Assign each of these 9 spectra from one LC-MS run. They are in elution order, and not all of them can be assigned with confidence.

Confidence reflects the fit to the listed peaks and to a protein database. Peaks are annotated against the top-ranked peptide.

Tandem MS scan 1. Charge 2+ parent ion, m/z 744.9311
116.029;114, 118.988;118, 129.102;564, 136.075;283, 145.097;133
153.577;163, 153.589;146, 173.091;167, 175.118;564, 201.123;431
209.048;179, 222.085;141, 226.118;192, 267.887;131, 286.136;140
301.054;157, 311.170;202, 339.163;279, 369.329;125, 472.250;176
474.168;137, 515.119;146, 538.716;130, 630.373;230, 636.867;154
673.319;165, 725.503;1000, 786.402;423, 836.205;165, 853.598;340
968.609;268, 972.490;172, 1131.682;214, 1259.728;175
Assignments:
- 175.118: y(1) +R
- 725.503: y(6)
- 853.598: y(7) +K
- 968.609: y(8) +D
- 1131.682: y(9) +Y
- 1259.728: y(11) +GA
- 630.373: y(11)++
- 286.136: b(3) +EVG
- 339.163: b(4)-H2O
- 201.123: a(2)
- 136.075: immonium Y
First choice: EVGAYDKPVLLKR selected as M+1
Probability correct: 99%
Alternative assignments: none

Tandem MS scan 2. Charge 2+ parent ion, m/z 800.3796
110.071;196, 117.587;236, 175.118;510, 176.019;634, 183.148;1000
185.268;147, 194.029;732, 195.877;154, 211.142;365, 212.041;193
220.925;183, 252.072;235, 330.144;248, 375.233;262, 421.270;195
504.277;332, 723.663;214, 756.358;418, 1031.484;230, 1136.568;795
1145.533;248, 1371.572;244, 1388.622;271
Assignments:
- 175.118: y(1) +R
- 375.233: y(3) +LS
- 504.277: y(4) +E
- 756.358: y(6) +HD
- 1031.484: y(8) +FQ
- 1145.533: y(9) +N
- 1388.622: y(11) +EN
- 211.142: b(2) +PI
- 1371.572: y(11)-NH3
- 183.148: a(2)
- 110.071: immonium H
First choice: PIENNFQHDELSR selected as M+1
Probability correct: 99%
Alternative assignments: none

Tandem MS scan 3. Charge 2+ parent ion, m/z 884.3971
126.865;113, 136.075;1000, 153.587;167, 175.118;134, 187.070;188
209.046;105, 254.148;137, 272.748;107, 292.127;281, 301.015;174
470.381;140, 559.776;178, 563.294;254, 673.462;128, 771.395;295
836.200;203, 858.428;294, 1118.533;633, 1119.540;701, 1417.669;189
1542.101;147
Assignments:
- 175.118: y(1) +R
- 563.294: y(5)
- 771.395: y(7) +HA
- 858.428: y(8) +S
- 1118.533: y(10) +PY
- 559.776: y(10)++
- 1417.669: y(13) +QGN
- 187.070: b(2) +DA
- 292.127: int(YQ)
- 136.075: immonium Y
- 1119.540: y(10) 13C
First choice: DAYQGNPYSHASVMAR selected as M+1
Probability correct: 90%
Alternative assignments: none

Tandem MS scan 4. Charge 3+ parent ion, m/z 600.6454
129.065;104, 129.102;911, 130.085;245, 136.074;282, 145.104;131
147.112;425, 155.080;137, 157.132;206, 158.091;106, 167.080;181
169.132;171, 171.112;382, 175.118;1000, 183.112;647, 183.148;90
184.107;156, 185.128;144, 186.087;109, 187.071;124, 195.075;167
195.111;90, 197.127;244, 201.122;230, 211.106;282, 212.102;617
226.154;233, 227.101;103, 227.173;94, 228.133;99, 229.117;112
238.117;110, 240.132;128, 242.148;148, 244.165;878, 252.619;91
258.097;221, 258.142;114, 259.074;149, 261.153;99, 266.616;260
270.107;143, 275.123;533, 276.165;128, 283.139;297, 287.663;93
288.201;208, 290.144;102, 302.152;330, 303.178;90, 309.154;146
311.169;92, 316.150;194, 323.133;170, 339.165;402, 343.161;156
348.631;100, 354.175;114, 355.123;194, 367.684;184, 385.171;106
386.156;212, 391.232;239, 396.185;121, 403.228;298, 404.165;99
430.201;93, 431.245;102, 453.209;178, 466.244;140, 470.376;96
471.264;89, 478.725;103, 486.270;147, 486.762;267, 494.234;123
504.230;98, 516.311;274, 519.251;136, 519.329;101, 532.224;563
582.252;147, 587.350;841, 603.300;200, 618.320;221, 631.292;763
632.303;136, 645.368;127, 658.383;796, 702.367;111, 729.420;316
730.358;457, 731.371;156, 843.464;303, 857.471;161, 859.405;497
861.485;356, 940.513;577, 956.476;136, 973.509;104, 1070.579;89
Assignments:
- 175.118: y(1) +R
- 290.144: y(2) +D
- 403.228: y(3) +L
- 516.311: y(4) +I
- 587.350: y(5) +A
- 658.383: y(6) +A
- 729.420: y(7) +A
- 843.464: y(8) +N
- 940.513: y(9) +P
- 275.123: b(2) +HH
- 404.165: b(3) +E
- 532.224: b(4) +Q
- 266.616: b(4)++
- 631.292: b(5) +V
- 316.150: b(5)++
- 730.358: b(6) +V
- 859.405: b(7) +E
- 430.201: b(7)++
- 478.725: b(8)++ +P
- 158.091: y(1)-NH3
- 386.156: b(3)-H2O
- 504.230: a(4)
- 603.300: a(5)
- 702.367: a(6)
- 283.139: int(PNA)
- 354.175: int(PNAA)
- 494.234: int(HEQV)
First choice: HHEQVVEPNAAAILDR selected as M+1
Probability correct: 99%
Alternative assignments: none

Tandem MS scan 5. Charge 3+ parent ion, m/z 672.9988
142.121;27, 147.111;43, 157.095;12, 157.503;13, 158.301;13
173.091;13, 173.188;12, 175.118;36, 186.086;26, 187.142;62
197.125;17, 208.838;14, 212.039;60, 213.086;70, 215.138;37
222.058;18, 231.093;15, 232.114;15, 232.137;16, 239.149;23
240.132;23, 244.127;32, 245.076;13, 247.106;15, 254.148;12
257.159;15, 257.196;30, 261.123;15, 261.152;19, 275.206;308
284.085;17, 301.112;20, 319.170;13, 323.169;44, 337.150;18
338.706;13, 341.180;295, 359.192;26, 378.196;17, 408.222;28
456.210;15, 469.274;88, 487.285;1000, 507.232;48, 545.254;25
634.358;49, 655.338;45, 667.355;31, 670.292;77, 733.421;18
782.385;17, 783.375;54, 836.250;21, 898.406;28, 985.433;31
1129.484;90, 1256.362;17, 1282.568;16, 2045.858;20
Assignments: none
First choice: not identified

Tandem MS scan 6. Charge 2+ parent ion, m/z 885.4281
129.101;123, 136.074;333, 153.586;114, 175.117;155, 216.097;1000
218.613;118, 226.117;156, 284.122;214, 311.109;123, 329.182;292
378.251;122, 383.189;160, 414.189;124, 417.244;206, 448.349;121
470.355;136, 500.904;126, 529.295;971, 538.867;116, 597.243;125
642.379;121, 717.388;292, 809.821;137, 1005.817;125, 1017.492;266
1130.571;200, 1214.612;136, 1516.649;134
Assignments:
- 175.117: y(1) +R
- 417.244: y(3) +LE
- 717.388: y(6) +GKD
- 1017.492: y(9) +NAD
- 1130.571: y(10) +I
- 216.097: b(2) +SQ
- 329.182: b(3) +I
- 136.074: immonium Y
First choice: SQIYM(+15.99)INADGKDLER selected as M+1
Probability correct: 99%
Alternative assignments: none

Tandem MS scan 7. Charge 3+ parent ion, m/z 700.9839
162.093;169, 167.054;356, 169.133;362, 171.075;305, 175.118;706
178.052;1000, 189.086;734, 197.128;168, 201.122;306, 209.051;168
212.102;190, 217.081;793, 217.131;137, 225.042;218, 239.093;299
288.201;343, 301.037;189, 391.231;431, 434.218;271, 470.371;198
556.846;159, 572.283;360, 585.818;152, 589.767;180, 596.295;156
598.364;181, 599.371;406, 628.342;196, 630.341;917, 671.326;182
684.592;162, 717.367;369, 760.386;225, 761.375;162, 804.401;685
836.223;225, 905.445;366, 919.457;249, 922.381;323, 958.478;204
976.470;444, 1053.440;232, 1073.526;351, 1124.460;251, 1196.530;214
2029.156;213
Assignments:
- 175.118: y(1) +R
- 434.218: y(3) +MQ
- 630.341: y(5) +PV
- 717.367: y(6) +S
- 804.401: y(7) +S
- 905.445: y(8) +T
- 976.470: y(9) +A
- 217.081: b(2) +SE
- 922.381: b(8)
- 1053.440: b(9) +M
- 1124.460: b(10) +A
- 958.478: y(9)-H2O
- 189.086: a(2)
- 169.133: int(PV-CO)
- 197.128: int(PV)
First choice: SEVDGRYDMAATSSPVMQR selected as M+1
Probability correct: 99%
Alternative assignments: none

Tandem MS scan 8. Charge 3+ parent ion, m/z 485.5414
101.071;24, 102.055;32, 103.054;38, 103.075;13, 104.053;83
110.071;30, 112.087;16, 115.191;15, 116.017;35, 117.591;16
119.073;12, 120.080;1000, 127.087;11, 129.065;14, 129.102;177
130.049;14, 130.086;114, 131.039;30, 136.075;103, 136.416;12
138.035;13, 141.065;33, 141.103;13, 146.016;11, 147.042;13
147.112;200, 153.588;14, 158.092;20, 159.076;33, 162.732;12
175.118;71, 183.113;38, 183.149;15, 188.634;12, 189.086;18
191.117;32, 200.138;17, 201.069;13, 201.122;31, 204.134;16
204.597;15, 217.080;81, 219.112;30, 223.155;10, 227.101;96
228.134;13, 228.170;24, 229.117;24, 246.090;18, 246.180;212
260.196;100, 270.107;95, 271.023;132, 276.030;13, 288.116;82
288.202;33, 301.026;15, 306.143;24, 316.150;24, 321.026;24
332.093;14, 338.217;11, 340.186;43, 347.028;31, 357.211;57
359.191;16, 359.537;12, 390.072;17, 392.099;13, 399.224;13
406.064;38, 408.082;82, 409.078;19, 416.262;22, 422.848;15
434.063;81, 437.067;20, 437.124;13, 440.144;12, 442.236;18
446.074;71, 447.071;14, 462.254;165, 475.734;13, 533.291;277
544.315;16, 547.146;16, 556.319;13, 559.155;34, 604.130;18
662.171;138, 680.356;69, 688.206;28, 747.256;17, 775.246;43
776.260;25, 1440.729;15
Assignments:
- 147.112: y(1) +K
- 246.180: y(2) +V
- 462.254: y(4) +SE
- 533.291: y(5) +A
- 680.356: y(6) +F
- 434.063: b(3) +D(+52.91)QH
- 547.146: b(4) +L
- 662.171: b(5) +D
- 129.102: y(1)-H2O
- 130.086: y(1)-NH3
- 228.170: y(2)-H2O
- 357.211: y(3)-H2O
- 406.064: a(3)
- 141.065: int(AS-H2O)
- 159.076: int(AS)
- 189.086: int(SE-CO)
- 191.117: int(FA-CO)
- 201.122: int(LD-CO)
- 217.080: int(SE)
- 219.112: int(FA)
- 229.117: int(LD)
- 270.107: int(ASE-H2O)
- 288.116: int(ASE)
- 306.143: int(FAS)
- 316.150: int(SEV)
- 101.071: immonium Q
- 102.055: immonium E
- 110.071: immonium H
- 120.080: immonium F
First choice: DQHLDLFASEVK with an iron(III) ion in place of three protons (+52.911 Da) (unlocalised)
Probability correct: 90%
Alternative assignments: none

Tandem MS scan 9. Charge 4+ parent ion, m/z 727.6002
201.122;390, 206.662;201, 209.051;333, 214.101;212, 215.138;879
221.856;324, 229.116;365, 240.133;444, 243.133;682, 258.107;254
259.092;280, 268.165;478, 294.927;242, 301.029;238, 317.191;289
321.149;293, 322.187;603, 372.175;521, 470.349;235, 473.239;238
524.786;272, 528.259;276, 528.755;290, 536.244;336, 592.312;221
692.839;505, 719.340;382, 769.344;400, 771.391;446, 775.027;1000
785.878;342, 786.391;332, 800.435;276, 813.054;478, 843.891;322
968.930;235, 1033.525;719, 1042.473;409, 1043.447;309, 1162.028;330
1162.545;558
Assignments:
- 800.435: y(8)
- 692.839: y(13)++
- 785.878: y(15)++ +AD
- 968.930: y(18)++ +NHD
- 1042.473: y(19)++ +F
- 1162.028: y(22)++ +PAA
- 775.027: y(22)+++
- 243.133: b(2) +IE
- 372.175: b(3) +E
- 215.138: a(2)
- 240.133: int(PAA)
- 268.165: int(PVA)
First choice: IEEVLPAAFNHDADSDRPEPVAASAER selected as M+1
Probability correct: 90%
Alternative assignments: none

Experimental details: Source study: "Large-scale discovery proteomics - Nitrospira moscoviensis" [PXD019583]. The specimen is from Nitrospira moscoviensis. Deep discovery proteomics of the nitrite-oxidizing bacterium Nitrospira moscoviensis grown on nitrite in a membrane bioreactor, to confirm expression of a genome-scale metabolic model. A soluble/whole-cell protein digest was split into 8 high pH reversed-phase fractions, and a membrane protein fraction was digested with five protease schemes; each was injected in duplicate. The protein sample was treated with trypsin for digestion. Acquired on Q Exactive.